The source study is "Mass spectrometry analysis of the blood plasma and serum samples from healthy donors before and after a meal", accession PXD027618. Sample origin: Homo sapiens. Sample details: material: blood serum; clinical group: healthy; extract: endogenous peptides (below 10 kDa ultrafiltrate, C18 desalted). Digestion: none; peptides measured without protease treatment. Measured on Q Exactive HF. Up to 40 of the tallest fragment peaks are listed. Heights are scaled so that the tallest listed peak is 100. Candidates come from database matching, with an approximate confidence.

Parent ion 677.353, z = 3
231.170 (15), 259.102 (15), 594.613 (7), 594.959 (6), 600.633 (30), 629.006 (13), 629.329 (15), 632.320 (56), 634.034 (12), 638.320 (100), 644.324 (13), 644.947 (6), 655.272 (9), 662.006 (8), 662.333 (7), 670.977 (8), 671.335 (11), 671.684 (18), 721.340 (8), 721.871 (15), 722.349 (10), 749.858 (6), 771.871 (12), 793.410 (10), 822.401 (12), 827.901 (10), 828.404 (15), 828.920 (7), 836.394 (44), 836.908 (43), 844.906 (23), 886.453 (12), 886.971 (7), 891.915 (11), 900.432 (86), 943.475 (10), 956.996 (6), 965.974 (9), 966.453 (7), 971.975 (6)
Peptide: SGNVSPGTRREYHTEKLV
Probability correct: 90%
Modified residues: none
Calculated monoisotopic mass: 2029.0341 Da
Intensity explained: 32%
Cleavages seen: 7 of 17
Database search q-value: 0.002
From protein: Fibrinogen alpha chain (FGA, P02671)
Location: 417-434
Organism: Homo sapiens
Residues the ladder does not order: S1-G2, V4-H13
Assignments:
231.170 (15) "y(2)", 259.102 (15) "b(3)", 594.613 (7) "n/a", 594.959 (6) "n/a", 600.633 (30) "n/a", 629.006 (13) "n/a", 629.329 (15) "y(16)+++", 632.320 (56) "n/a", 634.034 (12) "n/a", 638.320 (100) "n/a", 644.324 (13) "n/a", 644.947 (6) "n/a", 655.272 (9) "n/a", 662.006 (8) "n/a", 662.333 (7) "n/a", 670.977 (8) "n/a", 671.335 (11) "n/a", 671.684 (18) "p-NH3+++", 721.340 (8) "b(13)++", 721.871 (15) "n/a", 722.349 (10) "n/a", 749.858 (6) "n/a", 771.871 (12) "b(14)++", 793.410 (10) "n/a", 822.401 (12) "n/a", 827.901 (10) "n/a", 828.404 (15) "n/a", 828.920 (7) "n/a", 836.394 (44) "b(15)++", 836.908 (43) "n/a", 844.906 (23) "n/a", 886.453 (12) "n/a", 886.971 (7) "n/a", 891.915 (11) "b(16)-NH3++", 900.432 (86) "b(16)++", 943.475 (10) "n/a", 956.996 (6) "b(17)++", 965.974 (9) "n/a", 966.453 (7) "n/a", 971.975 (6) "n/a"